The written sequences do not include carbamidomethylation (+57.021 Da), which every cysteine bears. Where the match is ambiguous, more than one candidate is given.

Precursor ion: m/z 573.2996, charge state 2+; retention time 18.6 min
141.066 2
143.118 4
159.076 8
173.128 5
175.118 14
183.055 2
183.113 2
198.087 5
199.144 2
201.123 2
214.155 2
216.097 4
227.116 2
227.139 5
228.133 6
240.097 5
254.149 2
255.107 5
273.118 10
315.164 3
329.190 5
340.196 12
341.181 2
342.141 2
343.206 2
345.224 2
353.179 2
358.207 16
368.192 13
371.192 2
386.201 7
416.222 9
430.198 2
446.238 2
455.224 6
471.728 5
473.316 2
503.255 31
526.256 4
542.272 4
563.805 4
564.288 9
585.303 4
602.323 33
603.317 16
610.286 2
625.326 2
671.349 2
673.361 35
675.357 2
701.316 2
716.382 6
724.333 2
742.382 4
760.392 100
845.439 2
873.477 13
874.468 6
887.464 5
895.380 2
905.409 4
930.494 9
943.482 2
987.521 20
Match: GTGGLSAVSSGPR (99%)
Modifications: none
Calculated monoisotopic mass: 1144.5836 Da
Backbone bonds with an ion: 10 of 12
Source protein: Proline-, glutamic acid- and leucine-rich protein 1 (PELP1, Q8IZL8)
Protein positions: 20-32
Protein's organism: Homo sapiens
Neutral mass: 1144.585 Da
Order not shown by the fragments: G1-T2, G11-P12
Peak annotations:
141.066: b2-H2O
159.076: b2
173.128: internal LS-CO
175.118: y1
183.113: internal LS-H2O
198.087: b3-H2O
201.123: internal LS
216.097: b3
228.133: internal GGL
255.107: b4-H2O
273.118: b4
315.164: internal GGLS
329.190: y3
358.207: a5
368.192: b5-H2O
386.201: b5
416.222: y4
455.224: b6-H2O
503.255: y5
526.256: b7-H2O
564.288: precursor-H2O²⁺
602.323: y6
625.326: b8-H2O
673.361: y7
742.382: y8-H2O
760.392: y8
873.477: y9
930.494: y10
987.521: y11

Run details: Species: Homo sapiens. Experimental condition: run type: fraction series; strain: Jurkat; material: cell lysate; extract: ubiquitinated peptides (COFRADIC enrichment); method: Q Exactive. Which fragmentation method? HCD.